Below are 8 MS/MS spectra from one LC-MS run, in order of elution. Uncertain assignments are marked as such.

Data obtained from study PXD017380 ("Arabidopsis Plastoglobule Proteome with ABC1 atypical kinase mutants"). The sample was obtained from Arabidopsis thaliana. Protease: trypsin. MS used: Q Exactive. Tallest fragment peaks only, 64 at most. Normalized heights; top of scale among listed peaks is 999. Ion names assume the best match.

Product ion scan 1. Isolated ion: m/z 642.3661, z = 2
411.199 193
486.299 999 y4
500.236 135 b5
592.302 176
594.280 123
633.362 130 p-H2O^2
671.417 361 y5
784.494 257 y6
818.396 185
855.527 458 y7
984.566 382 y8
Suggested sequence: EGLEALK[+57.0215]PELK
Match probability: 0.75

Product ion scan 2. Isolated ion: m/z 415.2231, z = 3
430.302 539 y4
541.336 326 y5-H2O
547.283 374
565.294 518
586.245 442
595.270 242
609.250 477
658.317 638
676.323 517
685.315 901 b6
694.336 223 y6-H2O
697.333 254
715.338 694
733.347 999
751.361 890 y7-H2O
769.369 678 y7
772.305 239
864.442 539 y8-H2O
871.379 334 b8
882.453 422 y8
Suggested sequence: VYVIGEEGILK with an aluminium ion in place of three protons (+23.958 Da) (unlocalised)
Match probability: 0.90

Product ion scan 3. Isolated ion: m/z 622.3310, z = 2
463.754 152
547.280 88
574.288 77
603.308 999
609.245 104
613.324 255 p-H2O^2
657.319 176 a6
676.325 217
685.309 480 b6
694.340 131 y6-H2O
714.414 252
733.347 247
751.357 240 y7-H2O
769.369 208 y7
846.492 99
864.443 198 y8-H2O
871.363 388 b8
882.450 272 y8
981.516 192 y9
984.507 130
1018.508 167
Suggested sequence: VYVIGEEGILK with an aluminium ion in place of three protons (+23.958 Da); the site is not settled
Match probability: 0.90

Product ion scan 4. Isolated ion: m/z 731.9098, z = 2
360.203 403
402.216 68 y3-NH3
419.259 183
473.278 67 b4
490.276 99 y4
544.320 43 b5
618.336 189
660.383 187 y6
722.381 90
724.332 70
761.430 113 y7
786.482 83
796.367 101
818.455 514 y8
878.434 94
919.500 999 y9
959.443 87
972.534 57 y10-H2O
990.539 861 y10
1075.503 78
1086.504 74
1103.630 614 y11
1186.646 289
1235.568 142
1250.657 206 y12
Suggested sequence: VIM[+15.9949]LATGTGIAPFR
Match probability: 0.99
Chemical formula: C66H111N17O18S | Calculated monoisotopic mass: 1461.8014 Da | Intensity explained: 67% | Cleavages seen: 8 of 13 | Termini: one end was not made by the enzyme

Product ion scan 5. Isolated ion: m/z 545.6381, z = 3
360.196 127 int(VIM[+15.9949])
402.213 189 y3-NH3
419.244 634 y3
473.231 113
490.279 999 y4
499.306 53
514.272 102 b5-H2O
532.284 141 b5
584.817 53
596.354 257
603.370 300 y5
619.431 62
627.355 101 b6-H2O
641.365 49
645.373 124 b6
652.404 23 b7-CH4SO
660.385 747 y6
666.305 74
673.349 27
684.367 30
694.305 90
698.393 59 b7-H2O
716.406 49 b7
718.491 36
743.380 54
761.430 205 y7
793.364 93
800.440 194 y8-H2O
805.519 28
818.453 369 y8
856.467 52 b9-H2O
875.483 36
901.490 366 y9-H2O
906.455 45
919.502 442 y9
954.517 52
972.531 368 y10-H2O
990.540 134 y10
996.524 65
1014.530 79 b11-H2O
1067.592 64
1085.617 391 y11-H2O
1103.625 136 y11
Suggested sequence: ATVIM[+15.9949]LATGTGIAPFR
Match probability: 0.99
Chemical formula: C73H123N19O21S | Calculated monoisotopic mass: 1633.8862 Da | Intensity explained: 83% | Cleavages seen: 9 of 15 | Termini: one end was not made by the enzyme

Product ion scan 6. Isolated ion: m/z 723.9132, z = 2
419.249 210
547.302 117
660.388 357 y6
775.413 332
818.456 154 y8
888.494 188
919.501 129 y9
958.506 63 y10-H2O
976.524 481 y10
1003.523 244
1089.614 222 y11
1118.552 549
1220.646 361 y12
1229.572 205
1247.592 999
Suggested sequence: IIMLGTGTGIAPFR
Match probability: 0.90
Chemical formula: C66H111N17O17S | Calculated monoisotopic mass: 1445.8065 Da | Intensity explained: 38% | Cleavages seen: 6 of 13 | Termini: one end was not made by the enzyme

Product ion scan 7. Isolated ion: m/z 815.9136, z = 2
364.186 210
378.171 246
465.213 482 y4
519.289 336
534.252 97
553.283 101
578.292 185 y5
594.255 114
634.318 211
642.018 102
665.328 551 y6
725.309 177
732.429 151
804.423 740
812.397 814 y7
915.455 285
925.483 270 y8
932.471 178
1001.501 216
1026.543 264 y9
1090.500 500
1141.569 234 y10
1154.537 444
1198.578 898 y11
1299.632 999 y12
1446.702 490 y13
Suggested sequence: AIFTGDTLFSLSC[+71.0371]GK
Match probability: 0.70

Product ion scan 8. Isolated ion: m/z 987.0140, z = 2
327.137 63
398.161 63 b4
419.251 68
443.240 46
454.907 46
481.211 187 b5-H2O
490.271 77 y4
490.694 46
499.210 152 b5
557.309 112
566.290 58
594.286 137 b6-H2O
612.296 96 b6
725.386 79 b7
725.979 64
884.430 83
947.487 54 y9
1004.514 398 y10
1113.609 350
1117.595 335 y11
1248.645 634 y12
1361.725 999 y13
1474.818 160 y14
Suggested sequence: DPNATIIMLGTGT[+27.9949]GIAPFR
Match probability: 0.20
Next best: DPNATIIMLGT[+27.9949]GTGIAPFR, probability 0.20